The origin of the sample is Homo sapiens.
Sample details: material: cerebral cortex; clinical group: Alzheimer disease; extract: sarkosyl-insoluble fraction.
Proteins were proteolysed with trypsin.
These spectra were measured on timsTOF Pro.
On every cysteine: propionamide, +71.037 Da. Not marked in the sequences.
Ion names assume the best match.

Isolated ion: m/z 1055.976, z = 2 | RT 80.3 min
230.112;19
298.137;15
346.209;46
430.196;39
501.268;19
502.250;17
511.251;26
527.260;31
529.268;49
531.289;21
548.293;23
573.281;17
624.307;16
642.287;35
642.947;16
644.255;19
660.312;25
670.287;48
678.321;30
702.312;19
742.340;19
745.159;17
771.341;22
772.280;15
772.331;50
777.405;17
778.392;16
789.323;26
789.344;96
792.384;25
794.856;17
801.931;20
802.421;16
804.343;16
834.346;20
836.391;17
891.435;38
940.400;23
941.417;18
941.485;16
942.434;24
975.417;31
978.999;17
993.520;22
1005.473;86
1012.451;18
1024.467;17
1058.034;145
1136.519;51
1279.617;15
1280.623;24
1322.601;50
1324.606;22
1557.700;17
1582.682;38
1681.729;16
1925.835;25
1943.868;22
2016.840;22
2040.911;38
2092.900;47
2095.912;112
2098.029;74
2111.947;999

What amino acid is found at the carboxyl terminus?
Lysine, written K.

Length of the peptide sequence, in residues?
Residue count: 18.

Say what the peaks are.
346.209 is y(3) +QAK | 531.289 is y(5) +NA | 678.321 is y(6) +M[Oxidation] | 777.405 is y(7) +V | 891.435 is y(8) +N | 1005.473 is y(9) +N | 1136.519 is y(10) +M | 1322.601 is y(11) +W | 1582.682 is y(13) +ME | 1681.729 is y(14) +V | 1012.451 is y(17)²⁺ +VNE | 430.196 is b(4) | 529.268 is b(5) +V | 660.312 is b(6) +M | 789.344 is b(7) +E | 975.417 is b(8) +W | 941.485 is y(9)-CH4SO | 511.251 is b(5)-H2O | 642.287 is b(6)-H2O | 771.341 is b(7)-H2O | 772.331 is b(7)-NH3 | 501.268 is a(5)

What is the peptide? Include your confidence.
{"SVNEVMEWMNNVM[Oxidation]NAQAK": 0.99}

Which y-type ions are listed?
y3, y5, y6, y7, y8, y9, y10, y11, y13, y14 and y17.

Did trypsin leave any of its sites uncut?
There are none.

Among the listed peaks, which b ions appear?
b4, b5, b6, b7 and b8.

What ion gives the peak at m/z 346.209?
The peak at m/z 346.209 belongs to y(3), i.e. the last 3 residues (QAK), charge 1+.